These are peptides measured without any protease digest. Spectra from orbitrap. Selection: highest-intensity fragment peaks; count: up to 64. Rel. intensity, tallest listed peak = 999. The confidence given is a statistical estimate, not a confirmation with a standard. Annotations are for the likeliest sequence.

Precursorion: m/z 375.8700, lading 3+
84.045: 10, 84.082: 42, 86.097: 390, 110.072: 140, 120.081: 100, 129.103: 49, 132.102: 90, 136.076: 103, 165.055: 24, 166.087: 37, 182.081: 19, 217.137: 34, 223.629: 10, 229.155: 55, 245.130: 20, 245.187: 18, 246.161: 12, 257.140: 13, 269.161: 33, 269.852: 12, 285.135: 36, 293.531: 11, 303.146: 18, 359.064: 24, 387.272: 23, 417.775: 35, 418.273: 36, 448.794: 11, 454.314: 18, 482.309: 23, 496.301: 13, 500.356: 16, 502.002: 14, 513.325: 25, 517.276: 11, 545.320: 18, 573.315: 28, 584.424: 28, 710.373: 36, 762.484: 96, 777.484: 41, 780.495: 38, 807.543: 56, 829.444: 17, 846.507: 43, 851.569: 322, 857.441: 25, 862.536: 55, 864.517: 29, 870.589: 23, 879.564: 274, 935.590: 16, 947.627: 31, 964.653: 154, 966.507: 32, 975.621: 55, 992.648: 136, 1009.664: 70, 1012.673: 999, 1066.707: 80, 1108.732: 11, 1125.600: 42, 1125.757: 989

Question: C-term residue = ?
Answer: Leucine or isoleucine [L/I].

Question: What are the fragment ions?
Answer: {"132.102": "y(1)", "269.161": "y(2)", "573.315": "b(5)", "710.373": "b(6)", "857.441": "b(7)", "545.320": "a(5)", "829.444": "a(7)", "1125.600": "prec", "86.097": "imm(L/I)", "110.072": "imm(H)", "120.081": "imm(F)", "136.076": "imm(Y)"}

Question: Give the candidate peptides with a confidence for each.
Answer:
- GRYPVHFHL: good

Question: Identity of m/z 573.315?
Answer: m/z 573.315 is assigned as b(5), that is, the first 5 residues (GRYPV), charge 1+.

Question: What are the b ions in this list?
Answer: b5, b6 and b7.